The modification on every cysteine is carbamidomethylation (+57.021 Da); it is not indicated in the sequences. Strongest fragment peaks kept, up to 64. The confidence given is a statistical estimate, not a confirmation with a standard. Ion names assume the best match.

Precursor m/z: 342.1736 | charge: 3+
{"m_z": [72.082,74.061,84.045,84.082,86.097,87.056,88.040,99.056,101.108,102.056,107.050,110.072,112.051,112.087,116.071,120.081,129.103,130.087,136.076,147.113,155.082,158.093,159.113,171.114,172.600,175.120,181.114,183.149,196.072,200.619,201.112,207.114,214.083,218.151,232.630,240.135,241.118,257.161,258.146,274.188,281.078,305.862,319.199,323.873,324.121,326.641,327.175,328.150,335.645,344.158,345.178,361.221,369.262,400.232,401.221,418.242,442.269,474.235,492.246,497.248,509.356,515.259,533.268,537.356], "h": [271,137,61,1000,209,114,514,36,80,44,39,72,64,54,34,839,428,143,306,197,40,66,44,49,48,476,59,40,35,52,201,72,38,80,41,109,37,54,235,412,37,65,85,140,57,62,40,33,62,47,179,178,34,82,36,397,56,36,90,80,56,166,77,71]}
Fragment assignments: 175.120 (y1 +R), 274.188 (y2 +V), 361.221 (y3 +S), 181.114 (y3(2+)), 418.242 (y4 +G), 533.268 (y5 +D), 258.146 (b2 +KE), 345.178 (b3 +S), 492.246 (b4 +F), 158.093 (y1-NH3), 257.161 (y2-NH3), 172.600 (y3-NH3(2+)), 400.232 (y4-H2O), 200.619 (y4-H2O(2+)), 201.112 (y4-NH3(2+)), 515.259 (y5-H2O), 240.135 (b2-H2O), 241.118 (b2-NH3), 328.150 (b3-NH3), 474.235 (b4-H2O), 101.108 (a1), 72.082 (immonium V), 84.045 (immonium E-H2O), 84.082 (immonium K-NH3), 88.040 (immonium D), 102.056 (immonium E), 112.087 (immonium R-NH3), 120.081 (immonium F)
Proposed peptide: KESFDGSVR, 99%
Modified residues: none | Precursor error: +0.4 ppm | Backbone bonds with an ion: 7 of 8 | Source protein: Nucleolin (NCL, P19338) | Protein's organism: Homo sapiens | Measured neutral mass: 1023.499 Da

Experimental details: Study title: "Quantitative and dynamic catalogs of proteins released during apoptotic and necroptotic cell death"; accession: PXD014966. The sample derives from Homo sapiens. Urea denaturation and sonication, DTT reduction, iodoacetamide alkylation, LysC/trypsin overnight digestion, C18 StageTip cleanup; label-free LC-MS/MS on Orbitrap instruments. Conditions of this sample: treatment: vehicle (DMSO); time: 7 h; method: label-free. The proteins were cleaved with trypsin. MS2 fragmentation method: HCD.